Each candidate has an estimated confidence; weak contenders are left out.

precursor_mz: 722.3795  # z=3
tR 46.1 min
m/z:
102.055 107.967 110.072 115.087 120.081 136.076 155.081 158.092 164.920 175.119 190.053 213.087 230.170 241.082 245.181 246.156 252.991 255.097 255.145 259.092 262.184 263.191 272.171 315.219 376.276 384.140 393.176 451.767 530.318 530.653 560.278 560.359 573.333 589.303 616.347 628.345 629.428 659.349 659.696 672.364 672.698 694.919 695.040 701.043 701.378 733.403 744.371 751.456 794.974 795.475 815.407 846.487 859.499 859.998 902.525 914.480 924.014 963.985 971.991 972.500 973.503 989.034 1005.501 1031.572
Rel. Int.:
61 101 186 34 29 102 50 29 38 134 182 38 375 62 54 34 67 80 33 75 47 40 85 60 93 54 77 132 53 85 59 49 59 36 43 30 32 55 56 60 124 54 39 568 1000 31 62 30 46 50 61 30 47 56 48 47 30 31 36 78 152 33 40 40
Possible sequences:
1. (+42.01)-M(+15.99)EEESIK(+229.16)EGSEK(+229.16)PR 0.90
Calculated mass: 2164.1087 Da
Backbone bonds with an ion: 11 of 13
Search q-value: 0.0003
Protein match: Pleckstrin homology domain-containing family O member 2 (Plekho2, Q8K124)
Species: Mus musculus
Measured neutral mass: 2164.117 Da
Ions assigned: 102.055 imm(E), 158.092 y(1)-NH3, 175.119 y(1), 190.053 b(1), 230.170 cleaved tag, 255.097 b(2)-CH4SO, 255.145 y(2)-NH3, 272.171 y(2), 315.219 y(3)++, 384.140 b(3)-CH4SO, 451.767 y(6)++, 573.333 y(11)+++, 616.347 y(12)+++, 629.428 y(3), 694.919 y(8)++, 701.043 precursor-CH4SO+++, 701.378 precursor-CH4SO+++ 13C, 751.456 y(9)++, 794.974 y(10)++, 795.475 y(10)++ 13C, 859.499 y(11)++, 859.998 y(11)++ 13C, 902.525 y(6), 924.014 y(12)++, 1031.572 y(7)

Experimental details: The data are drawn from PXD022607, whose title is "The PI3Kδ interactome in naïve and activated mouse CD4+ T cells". The sample comes from Mus musculus. The digest was prepared with trypsin. Setup: Q Exactive Plus, HCD.